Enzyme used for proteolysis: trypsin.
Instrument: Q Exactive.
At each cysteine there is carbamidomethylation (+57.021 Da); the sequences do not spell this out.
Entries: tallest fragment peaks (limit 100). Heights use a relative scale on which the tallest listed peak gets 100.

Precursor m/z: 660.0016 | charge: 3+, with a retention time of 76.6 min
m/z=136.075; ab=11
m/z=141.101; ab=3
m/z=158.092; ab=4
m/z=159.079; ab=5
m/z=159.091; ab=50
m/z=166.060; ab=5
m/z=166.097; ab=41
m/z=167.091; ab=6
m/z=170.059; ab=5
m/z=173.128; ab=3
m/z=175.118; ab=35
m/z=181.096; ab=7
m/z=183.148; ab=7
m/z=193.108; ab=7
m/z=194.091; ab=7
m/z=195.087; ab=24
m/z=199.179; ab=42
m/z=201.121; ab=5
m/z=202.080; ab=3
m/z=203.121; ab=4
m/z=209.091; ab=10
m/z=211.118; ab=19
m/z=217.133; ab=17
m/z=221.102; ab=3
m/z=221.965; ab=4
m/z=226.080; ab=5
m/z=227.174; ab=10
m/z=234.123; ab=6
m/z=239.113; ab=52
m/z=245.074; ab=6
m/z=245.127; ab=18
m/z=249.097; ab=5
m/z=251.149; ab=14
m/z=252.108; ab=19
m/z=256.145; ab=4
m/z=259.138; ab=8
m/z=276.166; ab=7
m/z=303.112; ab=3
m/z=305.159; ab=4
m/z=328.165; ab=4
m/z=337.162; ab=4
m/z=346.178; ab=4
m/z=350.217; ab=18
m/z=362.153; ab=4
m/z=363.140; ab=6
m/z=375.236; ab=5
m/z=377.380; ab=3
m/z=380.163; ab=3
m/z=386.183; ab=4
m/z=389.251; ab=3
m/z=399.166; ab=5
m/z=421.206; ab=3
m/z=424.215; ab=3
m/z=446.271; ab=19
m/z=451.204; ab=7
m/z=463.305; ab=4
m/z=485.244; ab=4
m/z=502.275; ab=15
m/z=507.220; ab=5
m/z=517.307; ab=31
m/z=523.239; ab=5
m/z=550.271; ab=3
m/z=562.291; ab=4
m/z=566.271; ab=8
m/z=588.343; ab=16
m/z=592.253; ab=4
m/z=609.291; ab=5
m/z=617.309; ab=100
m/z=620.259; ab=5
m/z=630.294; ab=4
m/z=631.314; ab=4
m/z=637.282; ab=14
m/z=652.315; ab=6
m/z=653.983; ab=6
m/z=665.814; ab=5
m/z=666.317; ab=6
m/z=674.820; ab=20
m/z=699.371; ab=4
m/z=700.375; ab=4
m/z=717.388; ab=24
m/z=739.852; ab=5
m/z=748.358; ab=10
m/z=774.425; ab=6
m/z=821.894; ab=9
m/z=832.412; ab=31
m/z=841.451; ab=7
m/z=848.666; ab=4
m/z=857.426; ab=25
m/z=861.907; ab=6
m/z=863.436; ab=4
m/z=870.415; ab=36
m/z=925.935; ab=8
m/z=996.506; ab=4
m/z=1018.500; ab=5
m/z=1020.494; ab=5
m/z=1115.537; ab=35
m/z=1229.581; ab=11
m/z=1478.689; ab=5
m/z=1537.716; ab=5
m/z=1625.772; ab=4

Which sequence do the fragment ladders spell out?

From precursor m/z 660.0016 and charge 3+, the neutral mass comes to 1976.983 Da.

y ladder, starting at 19.018 for water plus a proton, read from the C-terminus:
y1 175.118: +156.100 = R
y2 276.166: +101.048 = T
y3 375.236: +99.070 = V
y4 446.271: +71.035 = A
y5 517.307: +71.036 = A
y6 588.343: +71.036 = A
y7 717.388: +129.045 = E
y8 832.412: +115.024 = D
y9 1018.500: +186.088 = W
y10 1115.537: +97.037 = P
y11 1229.581: +114.044 = N
Final y -> MH+: 748.41 = an unread stretch

The b ions, taken from the N-terminus, build up from a proton (1.007):
b2 227.174: +226.167 = a mass that would fit L/I + L/I
b? 863.436: +636.262 = an unread stretch

Across the two ladders, b 227.174 to the complement of y 1229.581: 522.24 = an unread stretch

These singly charged ions give only part of the sequence: [gap 226.167][gap 522.24]NPWDEAAAVTR.

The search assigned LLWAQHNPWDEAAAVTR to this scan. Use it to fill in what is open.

Gap 226.167 -> LL (226.168)
Gap 522.24 -> WAQH (522.234)
Peptide mass: 1976.986 Da (calculated).

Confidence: 0.99
Marked peaks: immonium W (159.091), a2 (199.179), y1 (175.118), y10 (1115.537), y5 (517.307), y8 (832.412), y7 (717.388), y12-18^2 (674.820), y4 (446.271), y6 (588.343), y11 (1229.581), b2 (227.174), y2-17 (259.138), y2 (276.166), AQHN internal (451.204), y9 (1018.500), WAQH internal (523.239), PWD internal (399.166), y3 (375.236), y1-17 (158.092), b10^2 (631.314), WAQ internal (386.183), b7 (863.436), AQH internal (337.162), y7-18 (699.371), QHN internal (380.163)